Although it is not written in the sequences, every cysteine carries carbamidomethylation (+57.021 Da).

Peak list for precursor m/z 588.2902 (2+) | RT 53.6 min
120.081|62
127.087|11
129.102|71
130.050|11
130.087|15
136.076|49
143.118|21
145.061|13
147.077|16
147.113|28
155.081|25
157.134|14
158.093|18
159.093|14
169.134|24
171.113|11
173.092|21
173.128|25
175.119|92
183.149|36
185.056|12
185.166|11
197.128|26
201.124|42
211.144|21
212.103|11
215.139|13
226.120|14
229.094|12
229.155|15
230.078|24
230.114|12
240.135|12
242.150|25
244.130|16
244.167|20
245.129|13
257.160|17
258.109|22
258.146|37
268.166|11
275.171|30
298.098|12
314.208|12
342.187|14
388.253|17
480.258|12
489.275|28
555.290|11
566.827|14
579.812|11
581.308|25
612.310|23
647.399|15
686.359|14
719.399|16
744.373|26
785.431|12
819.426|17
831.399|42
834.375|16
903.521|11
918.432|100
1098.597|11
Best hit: SGISSYTAFSR (confident)
Theoretical neutral mass: 1174.5619 Da
Matched intensity: 35%
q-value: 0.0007
Interpreted peaks:
  120.081 immonium F
  136.076 immonium Y
  145.061 b2
  158.093 y1-NH3
  175.119 y1
  240.135 b3-H2O
  245.129 y2-NH3
  258.146 b3
  480.258 y4
  581.308 y5
  744.373 y6
  831.399 y7
  918.432 y8

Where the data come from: The sample analysed here came from Sporothrix sp. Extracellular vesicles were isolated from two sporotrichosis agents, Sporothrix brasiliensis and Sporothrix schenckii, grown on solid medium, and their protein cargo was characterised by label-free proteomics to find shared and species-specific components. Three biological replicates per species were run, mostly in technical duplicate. Enzymatic digestion was performed using trypsin. Spectra were acquired by HCD fragmentation; the instrument was Orbitrap Exploris 480.